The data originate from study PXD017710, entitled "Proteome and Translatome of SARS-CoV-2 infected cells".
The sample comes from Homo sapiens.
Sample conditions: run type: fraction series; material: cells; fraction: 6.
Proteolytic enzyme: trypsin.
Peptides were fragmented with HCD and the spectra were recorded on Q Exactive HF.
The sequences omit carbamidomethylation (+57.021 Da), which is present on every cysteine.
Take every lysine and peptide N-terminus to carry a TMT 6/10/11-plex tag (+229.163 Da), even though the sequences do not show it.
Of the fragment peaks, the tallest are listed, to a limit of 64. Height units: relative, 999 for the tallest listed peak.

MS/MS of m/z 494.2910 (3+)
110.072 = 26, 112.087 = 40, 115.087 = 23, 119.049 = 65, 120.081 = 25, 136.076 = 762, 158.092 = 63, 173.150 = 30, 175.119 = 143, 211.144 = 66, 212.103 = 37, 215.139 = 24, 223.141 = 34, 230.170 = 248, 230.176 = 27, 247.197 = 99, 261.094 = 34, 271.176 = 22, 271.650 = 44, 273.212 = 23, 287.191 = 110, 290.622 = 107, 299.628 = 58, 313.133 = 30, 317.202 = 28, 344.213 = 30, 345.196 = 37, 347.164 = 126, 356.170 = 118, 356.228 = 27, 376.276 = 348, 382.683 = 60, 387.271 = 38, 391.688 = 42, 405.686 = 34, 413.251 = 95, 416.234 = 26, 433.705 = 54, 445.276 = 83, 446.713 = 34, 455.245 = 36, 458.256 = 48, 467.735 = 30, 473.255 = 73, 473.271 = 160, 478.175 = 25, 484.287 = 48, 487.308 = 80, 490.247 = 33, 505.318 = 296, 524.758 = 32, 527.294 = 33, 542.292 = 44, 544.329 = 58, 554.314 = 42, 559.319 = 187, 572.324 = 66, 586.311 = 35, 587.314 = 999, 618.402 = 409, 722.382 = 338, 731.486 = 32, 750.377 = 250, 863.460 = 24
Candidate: GWNYILEK - 99%
Share of listed intensity explained: 65%
Bond coverage: 7 of 7
Protein's organism: Homo sapiens
Order taken from the database: none
Peak assignments: 136.076: imm(Y); 230.170: whole tag; 287.191: b(1); 376.276: y(1); 445.276: a(2); 473.271: b(2); 487.308: y(2)-H2O; 505.318: y(2); 559.319: a(3); 587.314: b(3); 618.402: y(3); 722.382: a(4); 731.486: y(4); 750.377: b(4); 863.460: b(5)